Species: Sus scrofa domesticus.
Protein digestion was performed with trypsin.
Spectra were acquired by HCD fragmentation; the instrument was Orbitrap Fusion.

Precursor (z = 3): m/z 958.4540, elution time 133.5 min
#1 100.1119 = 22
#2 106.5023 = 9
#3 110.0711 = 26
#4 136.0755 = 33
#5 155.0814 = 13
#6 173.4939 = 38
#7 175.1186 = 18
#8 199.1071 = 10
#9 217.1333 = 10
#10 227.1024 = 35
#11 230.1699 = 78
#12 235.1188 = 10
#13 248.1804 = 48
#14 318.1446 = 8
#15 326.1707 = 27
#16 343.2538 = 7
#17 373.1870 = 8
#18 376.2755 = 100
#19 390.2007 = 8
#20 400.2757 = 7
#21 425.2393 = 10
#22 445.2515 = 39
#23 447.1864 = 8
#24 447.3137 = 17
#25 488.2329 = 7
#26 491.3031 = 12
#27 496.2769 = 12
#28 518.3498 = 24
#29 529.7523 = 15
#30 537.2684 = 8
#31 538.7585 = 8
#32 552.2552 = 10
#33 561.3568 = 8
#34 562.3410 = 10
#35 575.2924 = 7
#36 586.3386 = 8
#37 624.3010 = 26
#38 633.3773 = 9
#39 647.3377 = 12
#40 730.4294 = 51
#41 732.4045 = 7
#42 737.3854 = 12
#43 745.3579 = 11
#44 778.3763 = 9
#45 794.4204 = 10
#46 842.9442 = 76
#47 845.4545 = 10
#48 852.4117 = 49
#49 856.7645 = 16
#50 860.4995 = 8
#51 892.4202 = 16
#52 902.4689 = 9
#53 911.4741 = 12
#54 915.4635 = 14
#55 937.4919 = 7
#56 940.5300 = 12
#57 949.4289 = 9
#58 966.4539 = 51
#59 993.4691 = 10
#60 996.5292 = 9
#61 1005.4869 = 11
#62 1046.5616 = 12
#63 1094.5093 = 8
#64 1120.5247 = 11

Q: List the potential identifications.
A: [TMT6plex]-GISC[Carbamidomethyl]MNTTVSESPFQC[Carbamidomethyl]DPDAAK[TMT6plex]
Reliability: near certain, 99%
Other possibilities: none close

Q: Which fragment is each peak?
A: tag ion = 230.17 | PFQ internal = 373.19 | y1 = 376.28 | b2 = 400.28 | y2 = 447.31 | y3 = 518.35 | y4 = 633.38 | b4 = 647.34 | y5 = 730.43 | b5 = 778.38 | y6 = 845.45 | b6 = 892.42 | b7 = 993.47 | y7 = 1005.49 | b8 = 1094.51

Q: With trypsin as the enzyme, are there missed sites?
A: Zero missed sites.

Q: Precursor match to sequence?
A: Referenced to the computed m/z of 958.4555, the error is -1.6 ppm.